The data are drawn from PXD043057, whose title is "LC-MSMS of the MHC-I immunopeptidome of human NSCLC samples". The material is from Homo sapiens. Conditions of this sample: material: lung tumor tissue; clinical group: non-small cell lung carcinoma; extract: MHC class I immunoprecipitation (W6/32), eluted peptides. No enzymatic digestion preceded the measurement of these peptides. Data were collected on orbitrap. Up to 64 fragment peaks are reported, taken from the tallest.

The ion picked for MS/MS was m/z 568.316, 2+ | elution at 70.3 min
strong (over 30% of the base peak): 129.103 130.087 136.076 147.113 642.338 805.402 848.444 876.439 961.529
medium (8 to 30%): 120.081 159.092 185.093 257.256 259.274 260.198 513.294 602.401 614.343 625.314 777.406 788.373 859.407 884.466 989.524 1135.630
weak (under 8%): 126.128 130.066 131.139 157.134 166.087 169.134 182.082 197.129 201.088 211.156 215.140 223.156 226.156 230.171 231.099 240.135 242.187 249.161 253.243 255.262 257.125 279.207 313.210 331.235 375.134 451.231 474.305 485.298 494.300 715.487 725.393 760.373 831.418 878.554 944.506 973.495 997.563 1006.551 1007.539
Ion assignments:
| m/z | ion |
|---|---|
| 147.11 | y1 |
| 260.20 | y2 |
| 331.24 | y3 |
| 494.30 | y4 |
| 513.29 | b4 |
| 642.34 | b5 |
| 805.40 | b6 |
| 876.44 | b7 |
| 989.52 | b8 |
| 129.10 | y1-18 |
| 130.09 | y1-17 |
| 242.19 | y2-18 |
| 625.31 | b5-17 |
| 788.37 | b6-17 |
| 859.41 | b7-17 |
| 485.30 | a4 |
| 614.34 | a5 |
| 777.41 | a6 |
| 848.44 | a7 |
| 961.53 | a8 |
| 1135.63 | prec |
| 201.09 | AE internal |
| 136.08 | Imm-Y |
| 159.09 | Imm-W |
Proposed peptides:
1) RVWAEYALK (confidence 99%)
Modifications: none | Explained intensity: 78% | Bonds covered: 5 of 8 | Protein: Pre-mRNA-processing-splicing factor 8 (PRPF8, Q6P2Q9) | Protein positions: 1384-1392 | Neutral mass: 1134.617 Da